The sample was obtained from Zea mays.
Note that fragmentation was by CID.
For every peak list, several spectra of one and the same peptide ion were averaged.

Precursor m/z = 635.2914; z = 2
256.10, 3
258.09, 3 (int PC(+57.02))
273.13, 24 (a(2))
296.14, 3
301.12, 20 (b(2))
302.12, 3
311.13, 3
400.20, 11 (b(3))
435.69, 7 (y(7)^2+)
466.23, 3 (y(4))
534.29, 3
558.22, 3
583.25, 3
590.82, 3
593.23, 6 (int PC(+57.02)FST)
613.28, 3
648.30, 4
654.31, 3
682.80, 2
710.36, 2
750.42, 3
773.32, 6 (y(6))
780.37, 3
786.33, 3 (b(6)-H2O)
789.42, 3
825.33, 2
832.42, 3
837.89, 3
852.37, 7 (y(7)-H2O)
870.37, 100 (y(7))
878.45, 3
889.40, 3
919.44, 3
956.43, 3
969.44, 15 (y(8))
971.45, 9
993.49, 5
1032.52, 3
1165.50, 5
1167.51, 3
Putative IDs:
#1 NWVPC(+57.02)FSTMK	99%
Mods: carbamidomethylation on C5; Elemental formula: C57H84N14O15S2; Calculated monoisotopic mass: 1268.5682 Da; Explained intensity: 69%; Backbone bonds with an ion: 4 of 9; Order not fixed by the main ion series: N1-W2, C5-F6, S7-K10